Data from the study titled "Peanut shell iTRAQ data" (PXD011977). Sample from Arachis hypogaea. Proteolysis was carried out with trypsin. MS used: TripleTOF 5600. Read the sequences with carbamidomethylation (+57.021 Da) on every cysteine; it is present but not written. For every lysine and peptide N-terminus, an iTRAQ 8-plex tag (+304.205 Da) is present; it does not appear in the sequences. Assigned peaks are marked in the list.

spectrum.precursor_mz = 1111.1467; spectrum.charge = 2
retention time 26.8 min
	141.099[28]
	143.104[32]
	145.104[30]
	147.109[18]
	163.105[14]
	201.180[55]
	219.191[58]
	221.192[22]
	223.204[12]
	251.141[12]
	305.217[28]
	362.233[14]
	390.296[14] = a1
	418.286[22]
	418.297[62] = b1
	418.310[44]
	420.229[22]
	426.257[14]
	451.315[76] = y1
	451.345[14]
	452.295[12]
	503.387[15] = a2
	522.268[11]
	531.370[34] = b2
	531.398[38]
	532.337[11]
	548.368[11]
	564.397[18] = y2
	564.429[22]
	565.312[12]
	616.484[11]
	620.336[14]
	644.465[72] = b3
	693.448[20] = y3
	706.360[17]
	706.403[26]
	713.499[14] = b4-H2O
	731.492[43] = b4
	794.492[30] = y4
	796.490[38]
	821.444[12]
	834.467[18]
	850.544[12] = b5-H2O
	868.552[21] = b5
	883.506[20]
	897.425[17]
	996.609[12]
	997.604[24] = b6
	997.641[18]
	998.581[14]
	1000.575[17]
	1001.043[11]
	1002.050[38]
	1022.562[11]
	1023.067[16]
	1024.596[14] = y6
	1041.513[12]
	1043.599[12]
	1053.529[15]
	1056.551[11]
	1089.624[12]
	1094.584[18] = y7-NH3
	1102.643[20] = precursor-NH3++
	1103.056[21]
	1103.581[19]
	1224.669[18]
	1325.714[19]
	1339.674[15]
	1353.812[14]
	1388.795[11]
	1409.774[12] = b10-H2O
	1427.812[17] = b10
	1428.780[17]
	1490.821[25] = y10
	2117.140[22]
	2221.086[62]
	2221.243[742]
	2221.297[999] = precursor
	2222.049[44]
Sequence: LLLSHEISTETELK, probability 0.99
Mods: only the fixed ones; Monoisotopic mass: 2220.2827 Da; Explained intensity: 45%; Source protein: Pyruvate dehydrogenase E1 component subunit alpha (Ahy_A03g011010, A0A444ZV61); Organism: Arachis hypogaea; Observed mass: 2220.279 Da; Order not fixed by the main ion series: I7-S8, T9-E10